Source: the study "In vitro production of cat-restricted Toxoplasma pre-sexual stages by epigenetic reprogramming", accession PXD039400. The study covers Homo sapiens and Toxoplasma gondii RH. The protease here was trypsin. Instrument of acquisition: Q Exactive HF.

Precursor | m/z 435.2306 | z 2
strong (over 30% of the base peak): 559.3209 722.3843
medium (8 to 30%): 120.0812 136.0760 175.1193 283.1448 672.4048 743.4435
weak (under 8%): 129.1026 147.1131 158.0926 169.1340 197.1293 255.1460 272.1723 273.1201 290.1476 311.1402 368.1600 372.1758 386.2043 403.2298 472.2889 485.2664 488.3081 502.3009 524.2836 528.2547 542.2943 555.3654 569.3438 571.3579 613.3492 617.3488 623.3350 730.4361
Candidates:
* FYGVLDR, very high, 99%
Elemental formula: C41H60N10O11
Intensity explained: 74%
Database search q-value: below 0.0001
From protein: Prohibitin (BN1205_022550, B9PGD2)
Organism: Toxoplasma gondii
Observed mass: 868.447 Da
Order not shown by the fragments: none
Ion assignments:
| m/z | ion |
|---|---|
| 175.1193 | y1 |
| 290.1476 | y2 |
| 403.2298 | y3 |
| 502.3009 | y4 |
| 559.3209 | y5 |
| 722.3843 | y6 |
| 311.1402 | b2 |
| 368.1600 | b3 |
| 158.0926 | y1-NH3 |
| 273.1201 | y2-NH3 |
| 386.2043 | y3-NH3 |
| 485.2664 | y4-NH3 |
| 542.2943 | y5-NH3 |
| 283.1448 | a2 |
| 120.0812 | imm(F) |
| 136.0760 | imm(Y) |